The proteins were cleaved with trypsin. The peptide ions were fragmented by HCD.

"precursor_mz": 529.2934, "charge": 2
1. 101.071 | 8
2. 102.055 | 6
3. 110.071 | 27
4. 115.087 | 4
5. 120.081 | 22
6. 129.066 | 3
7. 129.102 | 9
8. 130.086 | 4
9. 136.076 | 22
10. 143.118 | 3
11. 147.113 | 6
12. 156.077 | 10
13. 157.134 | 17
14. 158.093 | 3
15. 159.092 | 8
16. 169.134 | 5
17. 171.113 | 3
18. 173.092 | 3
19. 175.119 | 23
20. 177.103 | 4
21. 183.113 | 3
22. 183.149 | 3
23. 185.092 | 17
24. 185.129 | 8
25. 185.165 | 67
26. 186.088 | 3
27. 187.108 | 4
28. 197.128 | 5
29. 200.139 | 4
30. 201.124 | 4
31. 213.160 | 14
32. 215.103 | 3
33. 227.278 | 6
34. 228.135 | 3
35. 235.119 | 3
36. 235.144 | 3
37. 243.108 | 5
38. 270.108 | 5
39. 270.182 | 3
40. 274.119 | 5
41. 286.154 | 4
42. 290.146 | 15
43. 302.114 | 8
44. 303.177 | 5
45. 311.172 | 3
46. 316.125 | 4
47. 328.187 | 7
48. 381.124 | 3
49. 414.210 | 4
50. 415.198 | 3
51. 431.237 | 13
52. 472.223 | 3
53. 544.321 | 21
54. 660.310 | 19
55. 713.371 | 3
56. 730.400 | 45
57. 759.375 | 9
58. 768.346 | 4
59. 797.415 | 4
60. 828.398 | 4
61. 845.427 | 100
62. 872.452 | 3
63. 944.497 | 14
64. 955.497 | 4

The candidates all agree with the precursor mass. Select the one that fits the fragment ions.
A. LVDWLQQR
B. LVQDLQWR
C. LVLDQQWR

Final answer: A, LVDWLQQR. The b and y ions that match come to 9 for A, 4 for B and 4 for C.

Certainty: 99%
What each peak is:
101.071: imm Q
158.093: y1-NH3
159.092: imm W
175.119: y1
185.165: a2
187.108: internal-VD-CO
213.160: b2
215.103: internal-VD
274.119: internal-DW-CO
286.154: y2-NH3
302.114: internal-DW
303.177: y2
328.187: b3
414.210: y3-NH3
415.198: internal-DWL
431.237: y3
544.321: y4
713.371: y5-NH3
730.400: y5
828.398: y6-NH3
845.427: y6
944.497: y7